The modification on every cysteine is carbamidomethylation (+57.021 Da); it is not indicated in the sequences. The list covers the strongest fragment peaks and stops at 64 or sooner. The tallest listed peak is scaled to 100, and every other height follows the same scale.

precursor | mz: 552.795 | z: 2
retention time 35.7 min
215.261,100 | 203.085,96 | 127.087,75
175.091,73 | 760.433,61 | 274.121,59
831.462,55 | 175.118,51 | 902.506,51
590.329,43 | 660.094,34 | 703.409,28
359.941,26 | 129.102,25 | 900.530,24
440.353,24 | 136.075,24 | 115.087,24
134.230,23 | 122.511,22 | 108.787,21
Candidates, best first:
  AMAAGLSSLAGR [0.99]
Calculated monoisotopic mass: 1103.5757 Da
Cleavages seen: 6 of 11
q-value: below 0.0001
Source protein: Ribonuclease E (rne, P71905)
Measured neutral mass: 1103.575 Da
Stretches of unproven order: A1-M2, S7-G11
Fragment ions: 175.118: y1, 590.329: y6, 703.409: y7, 760.433: y8, 831.462: y9, 902.506: y10, 203.085: b2, 274.121: b3, 175.091: a2

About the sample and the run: Sample: Mycobacterium tuberculosis. Digestion of the proteins employed trypsin. Which instrument? Q Exactive.